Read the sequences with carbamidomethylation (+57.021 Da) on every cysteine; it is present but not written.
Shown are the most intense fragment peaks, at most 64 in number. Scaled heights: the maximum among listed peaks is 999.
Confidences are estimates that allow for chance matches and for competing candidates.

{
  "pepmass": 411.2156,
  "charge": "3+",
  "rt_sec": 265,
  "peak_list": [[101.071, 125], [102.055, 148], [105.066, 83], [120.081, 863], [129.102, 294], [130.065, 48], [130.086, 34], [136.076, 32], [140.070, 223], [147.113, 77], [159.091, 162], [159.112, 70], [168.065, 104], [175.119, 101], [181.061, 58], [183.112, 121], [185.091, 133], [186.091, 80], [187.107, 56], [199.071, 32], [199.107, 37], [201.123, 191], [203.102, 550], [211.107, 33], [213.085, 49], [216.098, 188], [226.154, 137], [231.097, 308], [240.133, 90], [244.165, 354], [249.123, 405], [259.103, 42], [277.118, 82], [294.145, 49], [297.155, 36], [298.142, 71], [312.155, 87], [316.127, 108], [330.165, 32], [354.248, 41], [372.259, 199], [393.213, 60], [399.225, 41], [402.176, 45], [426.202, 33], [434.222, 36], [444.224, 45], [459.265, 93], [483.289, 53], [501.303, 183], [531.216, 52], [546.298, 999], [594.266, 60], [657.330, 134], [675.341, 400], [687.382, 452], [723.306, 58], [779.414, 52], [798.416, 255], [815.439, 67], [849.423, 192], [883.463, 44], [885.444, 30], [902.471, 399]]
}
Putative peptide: TEVSQWEKPK (confidence 99%)
Elemental formula: C55H86N14O18
Explained intensity: 43%
Cleavages seen: 8 of 9
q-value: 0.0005
Observed mass: 1230.625 Da
Order not fixed by the main ion series: T1-E2
Marked peaks:
- 101.071: immonium Q
- 102.055: immonium E
- 129.102: y1-H2O
- 130.086: y1-NH3
- 147.113: y1
- 159.091: immonium W
- 203.102: a2
- 213.085: b2-H2O
- 226.154: y2-H2O
- 231.097: b2
- 244.165: y2
- 312.155: b3-H2O
- 330.165: b3
- 354.248: y3-H2O
- 372.259: y3
- 402.176: SQW internal
- 444.224: WEK internal
- 483.289: y4-H2O
- 501.303: y4
- 531.216: SQWE internal
- 687.382: y5
- 798.416: y6-NH3
- 815.439: y6
- 885.444: y7-NH3
- 902.471: y7

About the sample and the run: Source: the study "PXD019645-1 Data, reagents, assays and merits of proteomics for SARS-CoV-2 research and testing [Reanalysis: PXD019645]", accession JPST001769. Protease: trypsin. Acquisition instrument: Orbitrap Fusion Lumos.